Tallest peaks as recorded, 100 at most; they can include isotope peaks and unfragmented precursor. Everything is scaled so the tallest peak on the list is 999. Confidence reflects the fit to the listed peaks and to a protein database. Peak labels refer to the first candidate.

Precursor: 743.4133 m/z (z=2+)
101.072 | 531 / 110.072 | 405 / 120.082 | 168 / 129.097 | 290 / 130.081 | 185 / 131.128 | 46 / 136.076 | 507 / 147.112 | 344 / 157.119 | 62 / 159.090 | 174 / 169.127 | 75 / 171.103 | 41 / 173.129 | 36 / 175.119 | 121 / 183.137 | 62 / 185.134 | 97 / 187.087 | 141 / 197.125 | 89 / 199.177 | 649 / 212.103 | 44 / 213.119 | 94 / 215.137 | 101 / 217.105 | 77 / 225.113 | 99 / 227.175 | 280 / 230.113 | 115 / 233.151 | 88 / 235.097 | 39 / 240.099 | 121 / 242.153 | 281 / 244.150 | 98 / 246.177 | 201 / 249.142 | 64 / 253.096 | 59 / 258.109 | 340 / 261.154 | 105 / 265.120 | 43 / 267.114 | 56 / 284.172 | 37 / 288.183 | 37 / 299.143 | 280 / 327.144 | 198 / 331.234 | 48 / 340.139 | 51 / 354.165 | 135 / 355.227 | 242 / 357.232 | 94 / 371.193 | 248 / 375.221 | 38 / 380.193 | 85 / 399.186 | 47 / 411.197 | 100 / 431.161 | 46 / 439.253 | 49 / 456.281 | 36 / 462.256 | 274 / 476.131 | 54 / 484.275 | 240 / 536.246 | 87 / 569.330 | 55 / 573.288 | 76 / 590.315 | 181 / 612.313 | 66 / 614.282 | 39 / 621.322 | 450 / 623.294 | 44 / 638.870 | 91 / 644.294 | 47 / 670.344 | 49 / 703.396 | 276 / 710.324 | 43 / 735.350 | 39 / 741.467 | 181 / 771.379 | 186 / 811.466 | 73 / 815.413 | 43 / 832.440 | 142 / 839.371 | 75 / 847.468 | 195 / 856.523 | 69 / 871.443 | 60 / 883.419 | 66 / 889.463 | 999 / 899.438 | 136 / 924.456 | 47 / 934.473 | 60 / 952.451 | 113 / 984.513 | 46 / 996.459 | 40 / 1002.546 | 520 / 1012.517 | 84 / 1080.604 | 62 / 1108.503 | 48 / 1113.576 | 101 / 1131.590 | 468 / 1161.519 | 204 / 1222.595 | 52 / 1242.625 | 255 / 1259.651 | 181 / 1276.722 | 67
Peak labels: 889.463 -> y8, 199.177 -> a2, 101.072 -> immonium Q, 1002.546 -> y9, 1131.590 -> y10, 621.322 -> y11-H2O++, 147.112 -> y1, 258.109 -> internal QE, 227.175 -> b2, 703.396 -> y6, 462.256 -> y4, 1242.625 -> y11-NH3, 371.193 -> internal LQE, 355.227 -> b3, 484.275 -> b4, 246.177 -> y2, 1259.651 -> y11, 590.315 -> y5, 832.440 -> y7, 240.099 -> internal QE-H2O, 230.113 -> internal QE-CO, 1113.576 -> y10-H2O, 573.288 -> y5-NH3, 871.443 -> y8-H2O, 815.413 -> y7-NH3, 375.221 -> y3, 456.281 -> a4
Leading candidate: LLQELGELQSEVK, probability 99%
Modifications: none | Formula: C65H112N16O23 | Calculated mass: 1484.8086 Da | Precursor error: +2.3 ppm | Explained intensity: 50% | Bonds covered: 11 of 12 | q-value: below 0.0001 | Observed mass: 1484.812 Da | Stretches of unproven order: none

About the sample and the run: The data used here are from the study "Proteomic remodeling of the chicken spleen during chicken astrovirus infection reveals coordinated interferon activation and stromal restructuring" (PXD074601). Sample source (organism): Gallus gallus. Experimental condition: strain: specific-pathogen-free White Leghorn; material: spleen; time: 4 days post-infection. Proteolysis: trypsin. The data come from Q Exactive.